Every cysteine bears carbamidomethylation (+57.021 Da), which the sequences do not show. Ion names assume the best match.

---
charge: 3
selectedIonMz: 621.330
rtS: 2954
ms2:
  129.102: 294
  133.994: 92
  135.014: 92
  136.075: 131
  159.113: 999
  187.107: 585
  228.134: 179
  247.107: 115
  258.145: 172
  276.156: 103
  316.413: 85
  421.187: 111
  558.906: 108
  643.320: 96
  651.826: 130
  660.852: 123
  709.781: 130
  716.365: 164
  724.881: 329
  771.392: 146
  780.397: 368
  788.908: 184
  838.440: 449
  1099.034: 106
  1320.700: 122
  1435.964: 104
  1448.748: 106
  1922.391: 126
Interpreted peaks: y1-H2O 129.102, Imm-Y 136.075, a2 159.113, b2 187.107, internal VQ 228.134, y2-H2O 258.145, y2 276.156, y10++ 660.852, y11-NH3++ 716.365, y11++ 724.881, y12-NH3++ 780.397, y12++ 788.908, y13++ 838.440, y10 1320.700, y11 1448.748
Best match: SVVQQYQLREQQVEK (fairly confident, 90%)
Elemental formula: C80H132N24O27; Share of listed intensity explained: 75%; Backbone bonds with an ion: 5 of 14; Taxon: Trichoplusia ni; Order not shown by the fragments: S1-V2, Y6-V13, E14-K15

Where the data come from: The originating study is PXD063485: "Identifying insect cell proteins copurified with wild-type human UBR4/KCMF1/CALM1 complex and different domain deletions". The sample was obtained from Trichoplusia ni. Experimental condition: strain: High Five cells; material: purified recombinant human UBR4/KCMF1/CALM1 complex with copurified insect proteins; extract: HisTrap affinity and size-exclusion purification. enzyme=trypsin. Spectra from Orbitrap Exploris 480, fragmentation method HCD.